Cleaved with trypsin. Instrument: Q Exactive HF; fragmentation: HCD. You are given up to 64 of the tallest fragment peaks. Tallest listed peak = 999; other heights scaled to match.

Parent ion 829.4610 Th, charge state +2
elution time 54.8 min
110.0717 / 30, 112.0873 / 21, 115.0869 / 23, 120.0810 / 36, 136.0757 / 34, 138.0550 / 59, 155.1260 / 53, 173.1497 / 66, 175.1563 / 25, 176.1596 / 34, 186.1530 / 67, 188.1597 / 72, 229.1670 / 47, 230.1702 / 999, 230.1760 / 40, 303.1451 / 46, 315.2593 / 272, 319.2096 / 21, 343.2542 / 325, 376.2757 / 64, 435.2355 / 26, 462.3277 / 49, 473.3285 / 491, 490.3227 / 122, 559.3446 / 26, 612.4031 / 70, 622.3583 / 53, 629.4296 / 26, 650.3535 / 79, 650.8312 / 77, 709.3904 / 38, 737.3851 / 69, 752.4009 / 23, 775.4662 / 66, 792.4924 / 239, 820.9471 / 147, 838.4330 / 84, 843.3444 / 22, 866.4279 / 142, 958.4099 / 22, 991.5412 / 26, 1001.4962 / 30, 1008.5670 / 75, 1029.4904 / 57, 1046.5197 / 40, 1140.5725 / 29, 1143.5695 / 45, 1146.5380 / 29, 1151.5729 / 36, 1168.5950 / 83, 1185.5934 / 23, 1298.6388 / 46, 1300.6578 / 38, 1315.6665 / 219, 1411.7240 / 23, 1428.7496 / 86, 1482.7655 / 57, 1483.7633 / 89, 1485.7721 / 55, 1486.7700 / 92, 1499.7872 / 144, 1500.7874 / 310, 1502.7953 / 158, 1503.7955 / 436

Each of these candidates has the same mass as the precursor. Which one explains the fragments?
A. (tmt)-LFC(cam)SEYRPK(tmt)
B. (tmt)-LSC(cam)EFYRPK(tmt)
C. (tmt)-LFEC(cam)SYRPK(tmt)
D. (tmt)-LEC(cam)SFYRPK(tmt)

(A)
The matched b and y ions number 14 for A, 9 for B, 11 for C and 9 for D.

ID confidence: 0.99
Fragment annotation: 112.0873 R-NH3 immonium, 120.0810 F immonium, 136.0757 Y immonium, 230.1702 intact tag, 315.2593 a1, 343.2542 b1, 376.2757 y1, 462.3277 a2, 473.3285 y2, 490.3227 b2, 612.4031 y3-NH3, 622.3583 a3, 629.4296 y3, 650.3535 b3, 709.3904 a4, 737.3851 b4, 775.4662 y4-NH3, 792.4924 y4, 820.9471 precursor-NH3++, 838.4330 a5, 866.4279 b5, 991.5412 y6-NH3, 1001.4962 a6, 1008.5670 y6, 1029.4904 b6, 1151.5729 y7-NH3, 1168.5950 y7, 1185.5934 b7, 1298.6388 y8-NH3, 1315.6665 y8